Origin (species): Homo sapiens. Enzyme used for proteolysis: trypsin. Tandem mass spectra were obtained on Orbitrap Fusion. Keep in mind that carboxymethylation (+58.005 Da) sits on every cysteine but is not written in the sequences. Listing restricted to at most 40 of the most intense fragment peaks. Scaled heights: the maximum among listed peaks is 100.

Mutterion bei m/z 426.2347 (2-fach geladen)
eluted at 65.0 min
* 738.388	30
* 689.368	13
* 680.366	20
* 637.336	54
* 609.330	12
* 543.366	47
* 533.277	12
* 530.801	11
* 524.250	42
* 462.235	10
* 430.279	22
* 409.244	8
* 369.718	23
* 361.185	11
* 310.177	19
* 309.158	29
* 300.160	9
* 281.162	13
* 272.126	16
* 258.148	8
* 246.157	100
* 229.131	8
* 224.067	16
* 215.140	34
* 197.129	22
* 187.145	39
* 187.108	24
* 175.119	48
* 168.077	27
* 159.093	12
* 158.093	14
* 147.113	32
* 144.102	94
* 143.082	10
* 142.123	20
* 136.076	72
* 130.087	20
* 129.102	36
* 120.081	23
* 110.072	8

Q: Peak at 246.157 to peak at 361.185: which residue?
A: Difference 115.028, in line with aspartate (D) (residue mass 115.027).

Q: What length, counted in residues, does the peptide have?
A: 7 amino acid residues.

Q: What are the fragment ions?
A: 136.076 = imm(Y), 158.093 = y1-NH3, 175.119 = y1, 187.145 = a2, 197.129 = b2-H2O, 215.140 = b2, 229.131 = y2-NH3, 246.157 = y2, 361.185 = y3, 524.250 = y4, 637.336 = y5, 738.388 = y6

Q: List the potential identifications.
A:
  LTIYDAR, confident, 99%

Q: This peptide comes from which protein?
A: Myotubularin (MTM1, Q13496), residues 274 to 280.

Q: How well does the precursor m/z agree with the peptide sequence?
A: Theoretical m/z = 426.2347, thus error = 0.0 ppm.

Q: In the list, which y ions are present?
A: y1, y2, y3, y4, y5 and y6.